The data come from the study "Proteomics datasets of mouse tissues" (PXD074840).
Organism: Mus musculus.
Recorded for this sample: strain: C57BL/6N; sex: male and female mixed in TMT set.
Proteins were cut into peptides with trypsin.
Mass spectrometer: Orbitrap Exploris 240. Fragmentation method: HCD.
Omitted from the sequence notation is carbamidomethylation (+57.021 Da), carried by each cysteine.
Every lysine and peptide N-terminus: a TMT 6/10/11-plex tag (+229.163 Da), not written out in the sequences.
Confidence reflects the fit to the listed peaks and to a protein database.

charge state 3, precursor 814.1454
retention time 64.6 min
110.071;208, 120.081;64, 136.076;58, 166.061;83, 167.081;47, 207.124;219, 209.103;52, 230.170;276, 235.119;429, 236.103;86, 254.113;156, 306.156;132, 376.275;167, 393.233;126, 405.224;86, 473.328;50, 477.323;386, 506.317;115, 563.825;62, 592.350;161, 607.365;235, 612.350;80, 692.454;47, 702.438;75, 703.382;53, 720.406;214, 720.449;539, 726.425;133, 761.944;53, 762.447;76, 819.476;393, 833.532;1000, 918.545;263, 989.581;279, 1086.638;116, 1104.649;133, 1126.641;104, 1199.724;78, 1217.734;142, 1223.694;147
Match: YITLLPSSLPHAVVQDTK (99%)
PTMs: only the fixed ones | Monoisotopic mass: 2439.4143 Da | Mass error: +0.0 ppm | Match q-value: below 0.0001 | Protein's organism: Mus musculus | Stretches of unproven order: P6-S8
Peak identities: immonium H at 110.071, immonium Y at 136.076, int PH-CO at 207.124, int HA at 209.103, cleaved tag at 230.170, int PH at 235.119, int PHA at 306.156, y1+ at 376.275, b1+ at 393.233, int PHAV at 405.224, y2+ at 477.323, b2+ at 506.317, y8++ at 563.825, y3+ at 592.350, b3+ at 607.365, y9++ at 612.350, a4+ at 692.454, b4-H2O+ at 702.438, y4-NH3+ at 703.382, y4+ at 720.406, b4+ at 720.449, b11++ at 726.425, b12++ at 761.944, b12++ M+1 at 762.447, y5+ at 819.476, b5+ at 833.532, y6+ at 918.545, y7+ at 989.581, b8-H2O+ at 1086.638, b8+ at 1104.649, y8+ at 1126.641, b9-H2O+ at 1199.724, b9+ at 1217.734, y9+ at 1223.694